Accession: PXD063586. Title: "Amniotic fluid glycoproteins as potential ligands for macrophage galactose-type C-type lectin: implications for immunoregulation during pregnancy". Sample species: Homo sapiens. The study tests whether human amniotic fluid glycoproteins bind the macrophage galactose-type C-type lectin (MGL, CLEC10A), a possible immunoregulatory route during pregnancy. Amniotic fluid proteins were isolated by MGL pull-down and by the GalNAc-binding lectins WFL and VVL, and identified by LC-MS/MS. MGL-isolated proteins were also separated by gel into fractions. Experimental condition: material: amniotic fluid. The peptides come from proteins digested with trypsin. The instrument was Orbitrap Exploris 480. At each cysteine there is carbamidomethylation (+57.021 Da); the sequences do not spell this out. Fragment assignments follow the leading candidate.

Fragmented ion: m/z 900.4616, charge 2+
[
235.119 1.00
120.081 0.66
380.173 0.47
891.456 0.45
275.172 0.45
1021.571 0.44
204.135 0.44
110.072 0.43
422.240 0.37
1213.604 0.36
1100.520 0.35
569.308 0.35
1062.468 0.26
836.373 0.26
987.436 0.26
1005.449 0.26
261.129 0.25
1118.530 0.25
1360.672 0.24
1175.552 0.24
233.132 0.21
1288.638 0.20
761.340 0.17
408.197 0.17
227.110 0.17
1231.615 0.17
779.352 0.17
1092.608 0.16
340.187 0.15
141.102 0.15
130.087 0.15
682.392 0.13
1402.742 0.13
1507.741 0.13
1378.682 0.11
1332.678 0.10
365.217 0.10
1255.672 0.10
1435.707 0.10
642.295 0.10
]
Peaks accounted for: none made
Potential peptides: none found
Measured neutral mass: 1798.909 Da